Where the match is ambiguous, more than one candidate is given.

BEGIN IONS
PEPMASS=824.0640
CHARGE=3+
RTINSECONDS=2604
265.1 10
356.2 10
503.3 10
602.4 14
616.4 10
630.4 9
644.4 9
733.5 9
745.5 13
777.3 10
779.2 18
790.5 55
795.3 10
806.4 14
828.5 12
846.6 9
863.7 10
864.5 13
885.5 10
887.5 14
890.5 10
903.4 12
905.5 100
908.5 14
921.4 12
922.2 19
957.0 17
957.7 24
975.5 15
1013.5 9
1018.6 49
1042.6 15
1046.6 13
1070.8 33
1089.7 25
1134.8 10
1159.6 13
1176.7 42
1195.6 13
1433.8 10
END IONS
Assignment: EYPEEFIETGVSAIDGMNTLVR 99%
Bond coverage: 12 of 21
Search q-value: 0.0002
Neutral mass: 2469.170 Da
Residues the ladder does not order: E1-F6, T9-G10, N18-T19, L20-R22
Fragment matches: 602.4 y(5); 733.5 y(6); 790.5 y(7); 905.5 y(8); 1018.6 y(9); 1089.7 y(10); 1176.7 y(11); 1433.8 y(14); 795.3 b(6); 908.5 b(7); 1195.6 b(10); 1042.6 b(19)^2+; 887.5 y(8)-H2O; 1159.6 y(11)-NH3; 777.3 b(6)-H2O; 890.5 b(7)-H2O; 265.1 a(2)

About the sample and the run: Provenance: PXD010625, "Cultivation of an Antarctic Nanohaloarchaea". Sample conditions: run type: fraction series; organism: Candidatus Nanohaloarchaeum antarcticus with Halorubrum lacusprofundi (enrichment co-culture); material: cells (whole cell protein extract); extract: SDS-PAGE gel slice, in-gel trypsin digest; fraction: gel slice 52-95 kDa. The proteins were cleaved with trypsin. Analysis was carried out on Orbitrap Fusion Lumos. Fragment m/z values are accurate only to about 0.5.